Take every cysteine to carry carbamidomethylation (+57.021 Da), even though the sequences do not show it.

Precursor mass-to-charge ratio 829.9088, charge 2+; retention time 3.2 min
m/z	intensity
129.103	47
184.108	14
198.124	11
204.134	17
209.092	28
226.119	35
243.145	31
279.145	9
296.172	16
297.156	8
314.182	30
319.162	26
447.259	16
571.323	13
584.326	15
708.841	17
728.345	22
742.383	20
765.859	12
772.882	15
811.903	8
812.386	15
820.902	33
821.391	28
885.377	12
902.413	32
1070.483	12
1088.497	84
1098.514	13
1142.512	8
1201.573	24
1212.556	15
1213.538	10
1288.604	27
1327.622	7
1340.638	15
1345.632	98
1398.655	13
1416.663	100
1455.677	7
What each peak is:
- 1416.663: y13
- 1345.632: y12
- 1088.497: y9
- 129.103: y1-H2O
- 226.119: b2-NH3
- 820.902: precursor-H2O++
- 902.413: y8
- 243.145: b2
- 314.182: b3
- 821.391: precursor-NH3++
- 1288.604: y11
- 319.162: y3
- 1201.573: y10
- 728.345: b13++
- 742.383: y7
- 204.134: y2
- 708.841: y13++
- 447.259: y4
- 296.172: b3-H2O
- 1340.638: b12
- 772.882: y14++
- 1212.556: b11
- 1398.655: y13-H2O
- 571.323: b6
- 885.377: y8-NH3
- 1070.483: y9-H2O
- 297.156: b3-NH3
- 1327.622: y12-H2O
- 1455.677: b13
Interpretation: NKAGSIWCGTHKDGK [99%]
PTMs: only the fixed ones
Elemental formula: C70H111N23O22S
Theoretical neutral mass: 1657.7995 Da
Precursor mass error: +2.2 ppm
Share of listed intensity explained: 85%
Cleavages seen: 11 of 14
Protein match: Uncharacterized protein (SMACR_12792, A0A8S8ZG86)

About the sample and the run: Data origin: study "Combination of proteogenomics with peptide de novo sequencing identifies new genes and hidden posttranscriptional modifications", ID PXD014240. This sample is of Sordaria macrospora origin. The sample: strain: R19027 (wild type); genotype: wild type; genome: PRJNA391581; material: mycelium; time: 7 days; medium: BMM liquid medium; method: trypsin digestion, pH 8. The sample was digested using trypsin.